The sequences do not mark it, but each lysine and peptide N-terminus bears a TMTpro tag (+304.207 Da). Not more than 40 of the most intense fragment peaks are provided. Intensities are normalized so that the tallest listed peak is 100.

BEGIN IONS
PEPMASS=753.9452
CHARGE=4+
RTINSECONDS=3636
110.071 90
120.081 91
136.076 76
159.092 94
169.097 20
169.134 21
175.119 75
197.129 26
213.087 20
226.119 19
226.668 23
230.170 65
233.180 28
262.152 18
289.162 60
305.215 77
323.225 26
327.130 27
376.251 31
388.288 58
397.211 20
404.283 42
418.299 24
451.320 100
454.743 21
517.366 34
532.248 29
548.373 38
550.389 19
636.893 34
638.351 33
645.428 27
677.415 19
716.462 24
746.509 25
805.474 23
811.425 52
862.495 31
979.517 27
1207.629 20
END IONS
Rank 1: TLASAGGPDNLVLLNPEKYK, probable, 90%
Molecular formula: C118[13C]21H229N27[15N]6O39
Share of listed intensity explained: 23%
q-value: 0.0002
From protein: Alpha-adducin (ADD1, P35611)
Observed mass: 3011.752 Da
Annotated peaks:
136.08: imm Y
305.22: whole tag
451.32: y1
636.89: y5^2
677.42: b4
805.47: b6
862.50: b7

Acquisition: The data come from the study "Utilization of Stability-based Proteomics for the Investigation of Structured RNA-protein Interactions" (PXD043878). Origin (species): Homo sapiens. Sample conditions: strain: LNCaP; material: nuclear lysate. Digestion of the proteins employed trypsin. The instrument in this experiment was Orbitrap Exploris 480; ions were fragmented by HCD.